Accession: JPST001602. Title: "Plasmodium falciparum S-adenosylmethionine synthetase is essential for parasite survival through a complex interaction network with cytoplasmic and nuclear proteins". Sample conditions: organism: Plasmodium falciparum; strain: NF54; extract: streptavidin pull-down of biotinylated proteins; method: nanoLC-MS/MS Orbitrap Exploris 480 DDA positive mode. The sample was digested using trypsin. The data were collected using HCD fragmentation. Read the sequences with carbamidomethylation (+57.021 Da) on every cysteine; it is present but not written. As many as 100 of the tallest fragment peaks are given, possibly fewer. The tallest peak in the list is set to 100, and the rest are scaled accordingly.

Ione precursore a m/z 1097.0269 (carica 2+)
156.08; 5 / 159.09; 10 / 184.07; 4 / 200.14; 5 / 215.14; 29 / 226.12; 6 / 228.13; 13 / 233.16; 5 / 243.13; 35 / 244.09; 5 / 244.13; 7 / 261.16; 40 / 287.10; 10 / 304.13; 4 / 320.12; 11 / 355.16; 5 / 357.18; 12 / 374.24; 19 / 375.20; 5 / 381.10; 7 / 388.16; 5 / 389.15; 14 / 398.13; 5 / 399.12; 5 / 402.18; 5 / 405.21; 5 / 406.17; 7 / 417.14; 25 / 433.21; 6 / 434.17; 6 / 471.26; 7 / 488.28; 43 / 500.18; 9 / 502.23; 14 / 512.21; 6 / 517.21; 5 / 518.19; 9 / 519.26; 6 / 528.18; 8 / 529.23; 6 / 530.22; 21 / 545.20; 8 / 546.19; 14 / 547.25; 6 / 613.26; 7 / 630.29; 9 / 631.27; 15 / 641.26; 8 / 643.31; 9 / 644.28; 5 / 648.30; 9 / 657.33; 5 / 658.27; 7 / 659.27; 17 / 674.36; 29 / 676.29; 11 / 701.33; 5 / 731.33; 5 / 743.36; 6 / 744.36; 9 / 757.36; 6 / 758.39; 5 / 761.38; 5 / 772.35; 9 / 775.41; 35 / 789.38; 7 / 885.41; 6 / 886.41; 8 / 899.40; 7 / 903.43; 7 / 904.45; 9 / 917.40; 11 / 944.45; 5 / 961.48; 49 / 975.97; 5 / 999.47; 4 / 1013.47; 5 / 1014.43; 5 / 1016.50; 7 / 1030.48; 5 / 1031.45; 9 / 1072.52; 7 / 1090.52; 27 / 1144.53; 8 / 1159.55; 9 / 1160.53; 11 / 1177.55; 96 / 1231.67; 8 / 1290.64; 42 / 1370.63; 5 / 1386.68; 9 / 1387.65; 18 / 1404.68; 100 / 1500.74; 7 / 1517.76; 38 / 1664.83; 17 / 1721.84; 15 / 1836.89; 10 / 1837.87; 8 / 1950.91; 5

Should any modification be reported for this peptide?
Modified: yes (deamidation on N4).

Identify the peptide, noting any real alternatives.
LENN(+0.98)GFINLSEGETWNLNK (95%)

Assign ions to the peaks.
1404.68 is y12 | 1177.55 is y10 | 961.48 is y8 | 488.28 is y4 | 1290.64 is y11 | 261.16 is y2 | 1517.76 is y13 | 243.13 is b2 | 775.41 is y6 | 674.36 is y5 | 215.14 is a2 | 1090.52 is y9 | 374.24 is y3 | 1387.65 is y12-17 | 659.27 is b6-17 | 1664.83 is y14 | 1721.84 is y15 | 228.13 is int(IN) | 357.18 is b3 | 320.12 is int(N(+0.98)GF) | 676.29 is b6 | 1160.53 is y10-17 | 159.09 is W immonium | 287.10 is int(NN(+0.98)G) | 1836.89 is y16 | 648.30 is a6 | 904.45 is y7 | 1386.68 is y12-18 | 1159.55 is y10-18 | 772.35 is b7-17 | 886.41 is b8-17 | 789.38 is b7 | 471.26 is y4-17 | 1072.52 is y9-18 | 903.43 is b8 | 1500.74 is y13-17 | 1016.50 is b9 | 244.13 is y2-17 | 433.21 is int(N(+0.98)GFI) | 434.17 is int(NN(+0.98)GF) | 529.23 is b5 | 885.41 is b8-18 | 758.39 is y6-17 | 244.09 is int(EN) | 200.14 is int(IN-28) | 975.97 is y17^2+ | 1950.91 is y17 | 375.20 is int(FIN) | 402.18 is int(TWN) | 944.45 is y8-17 | 761.38 is a7 | 657.33 is y5-17

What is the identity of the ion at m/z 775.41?
The peak at m/z 775.41 is assigned to y6, which represents the last 6 residues (TWNLNK), charge 1+.

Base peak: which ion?
m/z: 1404.68 | Ion: y12 | Description: the last 12 residues (NLSEGETWNLNK), charge 1+

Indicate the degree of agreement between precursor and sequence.
+0.3 ppm, based on a calculated m/z of 1097.0266.

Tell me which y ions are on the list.
y2, y3, y4, y5, y6, y7, y8, y9, y10, y11, y12, y13, y14, y15, y16 and y17.